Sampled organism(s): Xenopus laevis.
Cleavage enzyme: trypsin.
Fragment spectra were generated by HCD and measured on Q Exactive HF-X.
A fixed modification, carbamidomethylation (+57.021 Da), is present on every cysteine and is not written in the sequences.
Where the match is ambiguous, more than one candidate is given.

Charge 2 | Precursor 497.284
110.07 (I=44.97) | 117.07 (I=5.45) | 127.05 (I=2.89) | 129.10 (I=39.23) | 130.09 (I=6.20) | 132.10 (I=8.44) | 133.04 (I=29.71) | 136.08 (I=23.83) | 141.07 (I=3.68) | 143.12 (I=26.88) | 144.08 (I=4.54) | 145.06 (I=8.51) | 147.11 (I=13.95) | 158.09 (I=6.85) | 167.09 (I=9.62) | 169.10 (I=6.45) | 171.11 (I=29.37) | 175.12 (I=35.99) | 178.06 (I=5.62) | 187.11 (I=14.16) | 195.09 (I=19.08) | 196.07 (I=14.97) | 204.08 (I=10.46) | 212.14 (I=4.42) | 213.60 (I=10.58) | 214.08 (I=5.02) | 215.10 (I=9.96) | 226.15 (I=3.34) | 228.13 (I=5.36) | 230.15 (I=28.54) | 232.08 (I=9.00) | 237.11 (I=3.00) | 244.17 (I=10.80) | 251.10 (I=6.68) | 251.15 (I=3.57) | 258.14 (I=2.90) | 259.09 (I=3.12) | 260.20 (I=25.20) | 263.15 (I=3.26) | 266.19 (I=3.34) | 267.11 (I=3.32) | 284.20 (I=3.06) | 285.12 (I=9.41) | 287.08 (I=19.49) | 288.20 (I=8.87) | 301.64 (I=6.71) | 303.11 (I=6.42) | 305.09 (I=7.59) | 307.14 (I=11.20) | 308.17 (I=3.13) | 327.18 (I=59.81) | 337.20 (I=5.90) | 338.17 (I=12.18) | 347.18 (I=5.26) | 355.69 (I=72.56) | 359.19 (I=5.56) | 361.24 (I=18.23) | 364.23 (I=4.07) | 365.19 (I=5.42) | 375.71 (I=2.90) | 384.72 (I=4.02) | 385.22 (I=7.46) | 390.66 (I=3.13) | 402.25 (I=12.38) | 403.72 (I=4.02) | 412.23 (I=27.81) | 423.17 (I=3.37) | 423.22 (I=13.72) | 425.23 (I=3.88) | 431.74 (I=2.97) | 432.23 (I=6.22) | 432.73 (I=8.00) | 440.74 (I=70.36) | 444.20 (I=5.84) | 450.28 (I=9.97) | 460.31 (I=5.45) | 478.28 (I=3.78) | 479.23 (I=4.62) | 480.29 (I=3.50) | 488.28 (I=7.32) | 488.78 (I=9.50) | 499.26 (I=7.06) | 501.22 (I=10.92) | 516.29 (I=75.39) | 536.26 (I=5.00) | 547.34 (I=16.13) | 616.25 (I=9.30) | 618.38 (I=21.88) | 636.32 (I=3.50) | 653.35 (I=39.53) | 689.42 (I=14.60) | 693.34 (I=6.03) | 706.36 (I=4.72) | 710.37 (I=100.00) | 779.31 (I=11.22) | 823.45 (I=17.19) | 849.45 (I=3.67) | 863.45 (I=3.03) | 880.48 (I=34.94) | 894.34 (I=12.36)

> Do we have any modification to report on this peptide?
No.

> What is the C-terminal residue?
That is arginine (R).

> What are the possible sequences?
LGLGHNNIR
Assignment confidence: 99%

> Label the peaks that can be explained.
mz,ion
110.07,imm H
143.12,a2
158.09,y1-NH3
167.09,internal GH-CO
171.11,b2
175.12,y1
195.09,internal GH
228.13,internal NI
266.19,b3-H2O
284.20,b3
288.20,y2
308.17,internal LGH
327.18,y5++
347.18,y6-NH3++
355.69,y6++
365.19,internal GLGH
385.22,y3-NH3
402.25,y3
403.72,y7-NH3++
412.23,y7++
423.17,internal GHNN
432.23,y8-NH3++
440.74,y8++
450.28,a5
478.28,b5
479.23,internal HNNI
488.28,prec-H2O++
499.26,y4-NH3
516.29,y4
636.32,y5-NH3
653.35,y5
693.34,y6-NH3
706.36,b7
710.37,y6
823.45,y7
863.45,y8-NH3
880.48,y8

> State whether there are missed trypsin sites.
No site was missed.

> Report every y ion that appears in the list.
y1, y2, y3, y4, y5, y6, y7 and y8.